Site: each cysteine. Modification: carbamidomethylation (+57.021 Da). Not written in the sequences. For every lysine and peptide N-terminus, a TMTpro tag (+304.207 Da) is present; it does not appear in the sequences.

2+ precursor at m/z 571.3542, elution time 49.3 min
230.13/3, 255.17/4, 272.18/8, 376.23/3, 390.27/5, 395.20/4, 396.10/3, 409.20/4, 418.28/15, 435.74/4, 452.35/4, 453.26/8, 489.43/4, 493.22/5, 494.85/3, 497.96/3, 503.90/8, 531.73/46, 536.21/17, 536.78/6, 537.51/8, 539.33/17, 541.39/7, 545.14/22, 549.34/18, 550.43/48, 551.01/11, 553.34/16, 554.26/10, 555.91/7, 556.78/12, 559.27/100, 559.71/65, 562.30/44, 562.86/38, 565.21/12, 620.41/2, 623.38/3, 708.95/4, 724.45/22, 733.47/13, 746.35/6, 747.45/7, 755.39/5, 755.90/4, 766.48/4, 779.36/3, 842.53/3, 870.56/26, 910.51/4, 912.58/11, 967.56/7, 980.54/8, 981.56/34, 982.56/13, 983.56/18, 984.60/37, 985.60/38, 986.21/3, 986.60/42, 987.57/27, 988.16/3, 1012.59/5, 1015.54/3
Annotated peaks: 562.30 prec-H2O^2, 870.56 b5, 724.45 y6, 418.28 b1, 733.47 b4, 272.18 y2, 967.56 b6, 390.27 a1, 409.20 y3, 255.17 y2-NH3, 842.53 a5, 623.38 y5, 620.41 b3
Candidates:
1. ITTLHPR - confident
Modifications: only the fixed ones
Molecular formula: C45[13C]7H89N13[15N]2O13
Theoretical neutral mass: 1140.6940 Da
Share of listed intensity explained: 17%
Protein's organism: Streptomyces formicae
Neutral mass: 1140.694 Da

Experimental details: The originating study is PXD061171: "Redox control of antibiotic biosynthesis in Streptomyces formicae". Organism: Streptomyces formicae. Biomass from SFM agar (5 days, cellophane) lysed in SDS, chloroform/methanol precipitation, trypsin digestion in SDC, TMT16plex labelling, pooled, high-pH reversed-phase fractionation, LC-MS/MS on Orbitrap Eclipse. Enzymatic digestion was performed using trypsin. Tandem mass spectra were obtained on Orbitrap Eclipse by means of CID fragmentation. Fragment masses are of low resolution, good to about 0.5 m/z.